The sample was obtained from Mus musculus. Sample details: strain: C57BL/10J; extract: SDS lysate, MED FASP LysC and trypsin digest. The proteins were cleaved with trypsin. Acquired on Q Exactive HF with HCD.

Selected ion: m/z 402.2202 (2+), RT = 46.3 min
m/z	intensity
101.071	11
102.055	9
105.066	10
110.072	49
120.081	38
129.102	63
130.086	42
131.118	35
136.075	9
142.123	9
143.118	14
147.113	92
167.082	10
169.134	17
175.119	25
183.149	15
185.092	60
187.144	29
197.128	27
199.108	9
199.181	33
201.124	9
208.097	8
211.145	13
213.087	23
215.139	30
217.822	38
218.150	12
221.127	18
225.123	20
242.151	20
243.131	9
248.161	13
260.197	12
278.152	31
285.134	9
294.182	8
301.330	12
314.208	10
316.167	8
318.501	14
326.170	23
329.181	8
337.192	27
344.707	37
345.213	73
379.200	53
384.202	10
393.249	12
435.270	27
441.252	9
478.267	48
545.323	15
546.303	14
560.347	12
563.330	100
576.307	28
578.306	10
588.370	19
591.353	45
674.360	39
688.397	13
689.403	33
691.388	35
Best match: DPLVTMK 99%
Mods: none | Elemental formula: C35H62N8O11S | Precursor error: -0.0 ppm | Bonds covered: 6 of 6 | Source protein: Neuronal cell adhesion molecule (Nrcam, Q810U4) | Protein positions: 86-92 | Observed mass: 802.426 Da
Peak annotations:
m/z 147.113: y1
m/z 129.102: y1-H2O
m/z 185.092: a2
m/z 379.200: y3
m/z 478.267: y4
m/z 591.353: y5
m/z 130.086: y1-NH3
m/z 344.707: y6(2+)
m/z 278.152: y2
m/z 326.170: b3
m/z 213.087: b2
m/z 688.397: y6
m/z 314.208: int(LVT)